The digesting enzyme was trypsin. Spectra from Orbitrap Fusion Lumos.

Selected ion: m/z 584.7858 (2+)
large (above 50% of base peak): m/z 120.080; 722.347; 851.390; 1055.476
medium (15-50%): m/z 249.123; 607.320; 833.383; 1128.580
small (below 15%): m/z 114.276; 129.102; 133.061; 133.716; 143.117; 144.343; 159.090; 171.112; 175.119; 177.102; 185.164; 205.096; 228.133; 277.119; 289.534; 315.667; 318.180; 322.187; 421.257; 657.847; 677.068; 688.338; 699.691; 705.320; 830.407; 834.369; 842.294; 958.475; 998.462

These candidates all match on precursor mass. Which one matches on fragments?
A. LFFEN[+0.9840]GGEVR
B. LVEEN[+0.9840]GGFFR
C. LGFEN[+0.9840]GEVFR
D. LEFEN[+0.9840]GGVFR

C
b and y ions with a match: 2 for A, 3 for B, 10 for C and 4 for D.

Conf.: 99%
Peak annotations:
722.347  y6
1055.476  y9
851.390  y7
120.080  imm(F)
607.320  y5
833.383  y7-H2O
249.123  int(FE-CO)
171.112  b2
998.462  y8
143.117  a2
834.369  y7-NH3
177.102  int(GF-CO)
421.257  y3
175.119  y1
322.187  y2
705.320  y6-NH3
318.180  b3
205.096  int(GF)
277.119  int(FE)